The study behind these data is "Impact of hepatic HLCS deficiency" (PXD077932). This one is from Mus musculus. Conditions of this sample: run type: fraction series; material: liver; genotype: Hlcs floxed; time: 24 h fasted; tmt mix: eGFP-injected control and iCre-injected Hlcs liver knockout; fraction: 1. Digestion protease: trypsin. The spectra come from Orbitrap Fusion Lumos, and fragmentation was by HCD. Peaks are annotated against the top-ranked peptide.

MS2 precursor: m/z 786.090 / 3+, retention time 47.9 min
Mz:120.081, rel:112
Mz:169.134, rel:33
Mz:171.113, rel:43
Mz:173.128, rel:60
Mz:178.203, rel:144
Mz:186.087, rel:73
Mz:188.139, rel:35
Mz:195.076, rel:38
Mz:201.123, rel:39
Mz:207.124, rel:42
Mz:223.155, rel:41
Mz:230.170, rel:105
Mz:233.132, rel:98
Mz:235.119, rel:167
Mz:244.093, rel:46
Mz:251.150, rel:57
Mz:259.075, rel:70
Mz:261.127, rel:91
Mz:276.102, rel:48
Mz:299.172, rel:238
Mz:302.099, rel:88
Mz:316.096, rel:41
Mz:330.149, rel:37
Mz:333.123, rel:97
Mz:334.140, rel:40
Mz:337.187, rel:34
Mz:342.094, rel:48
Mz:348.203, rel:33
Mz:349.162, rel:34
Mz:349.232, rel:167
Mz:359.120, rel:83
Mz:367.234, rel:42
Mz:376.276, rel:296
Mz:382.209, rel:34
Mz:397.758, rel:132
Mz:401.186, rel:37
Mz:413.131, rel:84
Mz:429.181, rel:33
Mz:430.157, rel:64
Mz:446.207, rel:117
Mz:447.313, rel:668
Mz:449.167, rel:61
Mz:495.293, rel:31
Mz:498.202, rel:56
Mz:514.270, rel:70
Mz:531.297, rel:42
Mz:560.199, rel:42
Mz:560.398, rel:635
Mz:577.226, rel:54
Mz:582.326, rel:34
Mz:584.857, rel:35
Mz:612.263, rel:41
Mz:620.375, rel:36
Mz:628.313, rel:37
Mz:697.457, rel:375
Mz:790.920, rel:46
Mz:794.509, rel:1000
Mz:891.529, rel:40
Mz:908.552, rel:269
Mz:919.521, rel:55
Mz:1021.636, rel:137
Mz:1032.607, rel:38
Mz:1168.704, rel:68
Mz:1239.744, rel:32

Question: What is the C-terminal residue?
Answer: Residue: lysine (K).

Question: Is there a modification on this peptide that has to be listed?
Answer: Affirmative: oxidation on M4 and a TMT 6/10/11-plex tag on K19.

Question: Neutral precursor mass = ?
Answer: Taking the proton mass 1.00728 off the m/z and then multiplying by 3 gives 2355.248 Da.

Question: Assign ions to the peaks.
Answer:
- 376.28: y1
- 447.31: y2
- 560.40: y3
- 697.46: y4
- 349.23: y4^2
- 794.51: y5
- 397.76: y5^2
- 908.55: y6
- 1021.64: y7
- 1168.70: y8
- 584.86: y8^2
- 1239.74: y9
- 620.38: y9^2
- 171.11: b2
- 299.17: b3
- 446.21: b4
- 891.53: y6-NH3
- 790.92: y12-NH3^2
- 382.21: b4-CH4SO
- 429.18: b4-NH3
- 495.29: b5-CH4SO
- 582.33: b6-CH4SO
- 628.31: b6-H2O
- 173.13: int. LS-CO
- 186.09: int. GQ
- 201.12: int. LS
- 207.12: int. PH-CO
- 223.16: int. HL-CO
- 233.13: int. M[Oxidation]L-CO
- 235.12: int. PH
- 244.09: int. QD
- 251.15: int. HL
- 261.13: int. M[Oxidation]L
- 276.10: int. QM[Oxidation]
- 302.10: int. DDA
- 333.12: int. GQM[Oxidation]
- 334.14: int. DAF
- 348.20: int. PHL
- 349.16: int. NPH
- 359.12: int. QDD
- 430.16: int. QDDA
- 449.17: int. DDAF
- 120.08: imm. F
- 230.17: whole tag

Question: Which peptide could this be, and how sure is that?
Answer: LGQM[Oxidation]LSIQDDAFINPHLAK[TMT6plex], 99%

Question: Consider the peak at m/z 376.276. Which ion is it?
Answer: The signal at m/z 376.276 corresponds to y1, namely the last residue (K), charge 1+.

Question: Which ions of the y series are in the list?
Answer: y1, y2, y3, y4, y5, y6, y7, y8 and y9.